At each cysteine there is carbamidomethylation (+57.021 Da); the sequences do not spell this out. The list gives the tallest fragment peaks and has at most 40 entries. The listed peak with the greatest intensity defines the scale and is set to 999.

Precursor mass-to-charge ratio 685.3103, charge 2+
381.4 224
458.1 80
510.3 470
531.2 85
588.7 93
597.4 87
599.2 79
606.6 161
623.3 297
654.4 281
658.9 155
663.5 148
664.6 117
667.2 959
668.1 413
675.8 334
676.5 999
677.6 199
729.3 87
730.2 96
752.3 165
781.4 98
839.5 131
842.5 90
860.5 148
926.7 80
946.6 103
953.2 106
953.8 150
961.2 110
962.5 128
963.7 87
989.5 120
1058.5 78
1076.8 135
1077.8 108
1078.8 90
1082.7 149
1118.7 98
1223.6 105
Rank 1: GTEENSEIESFK (99%)
Monoisotopic mass: 1368.6045 Da | Mass error: +1.1 ppm | Share of listed intensity explained: 47% | Cleavages seen: 9 of 11 | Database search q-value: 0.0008 | From protein: Bud neck protein 5 (BNI5, P53890) | Residues: 189-200 | Protein's organism: Saccharomyces cerevisiae | Neutral mass: 1368.606 Da | Residues the ladder does not order: G1-T2, S10-F11
Explained peaks: 676.5 [parent-H2O 2+]; 510.3 [y4]; 623.3 [y5]; 381.4 [y3]; 752.3 [y6]; 606.6 [y10 2+]; 953.8 [y8]; 1082.7 [y9]; 860.5 [b8]; 839.5 [y7]; 989.5 [b9]; 1223.6 [b11]; 730.2 [b7-NH3]; 842.5 [b8-H2O]; 729.3 [b7-H2O]; 531.2 [b5]; 1058.5 [b10-H2O]

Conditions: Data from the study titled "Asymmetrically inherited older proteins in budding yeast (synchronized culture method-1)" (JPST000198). Taxonomy: Saccharomyces cerevisiae. The sample: material: mother cells; treatment: alpha-factor synchronization; time: one cell cycle after G1 release; fraction: fraction 2. The proteins underwent trypsin digestion. The measurements were made on LTQ Orbitrap. Fragment tolerance: 0.5 m/z.